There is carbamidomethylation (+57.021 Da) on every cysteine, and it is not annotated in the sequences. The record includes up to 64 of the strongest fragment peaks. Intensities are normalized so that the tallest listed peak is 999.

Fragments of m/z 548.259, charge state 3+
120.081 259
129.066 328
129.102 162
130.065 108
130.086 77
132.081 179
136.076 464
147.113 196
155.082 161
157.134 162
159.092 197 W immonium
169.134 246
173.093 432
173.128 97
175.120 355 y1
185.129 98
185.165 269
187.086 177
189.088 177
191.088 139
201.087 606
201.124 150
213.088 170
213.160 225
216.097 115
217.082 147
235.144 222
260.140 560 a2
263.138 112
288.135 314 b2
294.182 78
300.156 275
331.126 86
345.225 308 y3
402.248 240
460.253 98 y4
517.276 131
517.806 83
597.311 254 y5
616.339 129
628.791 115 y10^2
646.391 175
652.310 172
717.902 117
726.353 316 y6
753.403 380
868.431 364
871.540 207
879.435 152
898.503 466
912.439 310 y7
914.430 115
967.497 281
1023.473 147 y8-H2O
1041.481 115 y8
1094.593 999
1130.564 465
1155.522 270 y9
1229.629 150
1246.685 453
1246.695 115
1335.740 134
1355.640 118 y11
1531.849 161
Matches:
1) TWVTNEWEHDGLR [99%]
Mods: none | Backbone bonds with an ion: 10 of 12 | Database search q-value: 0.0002 | From protein: Proline iminopeptidase (pip, A0ABY3Z9L5) | Taxon: Streptomyces rimosus | Precursor neutral mass: 1641.755 Da

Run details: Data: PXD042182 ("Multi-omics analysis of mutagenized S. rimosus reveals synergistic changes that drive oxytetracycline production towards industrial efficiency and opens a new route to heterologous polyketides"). Species: Streptomyces rimosus subsp. rimosus. Experimental condition: material: cells. Enzymatic digestion was performed using trypsin. Source instrument: Q Exactive HF. Multiply charged fragments may be listed at their singly charged m/z, since the data were charge-deconvoluted.